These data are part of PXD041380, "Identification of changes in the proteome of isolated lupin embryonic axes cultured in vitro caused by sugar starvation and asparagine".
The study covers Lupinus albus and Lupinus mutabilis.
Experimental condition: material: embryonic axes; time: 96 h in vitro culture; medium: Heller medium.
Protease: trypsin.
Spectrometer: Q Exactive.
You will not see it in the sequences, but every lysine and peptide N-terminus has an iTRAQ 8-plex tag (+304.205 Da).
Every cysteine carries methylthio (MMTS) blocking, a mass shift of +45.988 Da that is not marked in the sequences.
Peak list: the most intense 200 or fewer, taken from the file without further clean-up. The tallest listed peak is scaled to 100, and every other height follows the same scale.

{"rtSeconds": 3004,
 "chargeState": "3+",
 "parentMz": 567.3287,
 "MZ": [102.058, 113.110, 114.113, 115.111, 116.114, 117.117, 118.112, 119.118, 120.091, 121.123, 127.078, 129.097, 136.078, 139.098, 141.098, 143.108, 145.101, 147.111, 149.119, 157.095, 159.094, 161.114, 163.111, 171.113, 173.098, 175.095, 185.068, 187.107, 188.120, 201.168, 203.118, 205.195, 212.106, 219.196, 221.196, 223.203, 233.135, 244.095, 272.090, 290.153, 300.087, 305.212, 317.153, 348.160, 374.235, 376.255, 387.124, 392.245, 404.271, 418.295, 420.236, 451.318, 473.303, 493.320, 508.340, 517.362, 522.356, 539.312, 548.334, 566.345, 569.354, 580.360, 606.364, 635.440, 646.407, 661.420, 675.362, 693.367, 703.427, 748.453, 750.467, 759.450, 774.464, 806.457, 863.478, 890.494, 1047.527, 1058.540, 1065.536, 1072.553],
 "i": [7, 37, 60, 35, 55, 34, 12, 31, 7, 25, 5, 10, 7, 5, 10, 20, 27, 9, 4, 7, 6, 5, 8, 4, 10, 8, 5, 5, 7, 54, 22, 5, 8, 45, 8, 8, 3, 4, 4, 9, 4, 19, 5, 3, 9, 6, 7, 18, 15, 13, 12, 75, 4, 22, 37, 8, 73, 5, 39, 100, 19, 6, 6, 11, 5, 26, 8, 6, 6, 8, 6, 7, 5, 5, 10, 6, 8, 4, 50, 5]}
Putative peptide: SVGISDSDIAK
P(correct): 0.99
Modified residues: only the fixed ones
Elemental formula: C59[13C]14H126N18[15N]2O25
Calculated monoisotopic mass: 1698.9613 Da
Error: +1.7 ppm
Bond coverage: 9 of 10
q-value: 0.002
Observed mass: 1698.964 Da
Order taken from the database: V2-G3
Peak assignments: 451.318 = y1; 522.356 = y2; 635.440 = y3; 750.467 = y4; 392.245 = b1; 548.334 = b3; 661.420 = b4; 748.453 = b5; 863.478 = b6; 1065.536 = b8; 473.303 = b2-H2O; 1047.527 = b8-H2O; 305.212 = whole tag; 113.110 = tag reporter; 114.113 = tag reporter; 115.111 = tag reporter; 116.114 = tag reporter; 117.117 = tag reporter; 118.112 = tag reporter; 119.118 = tag reporter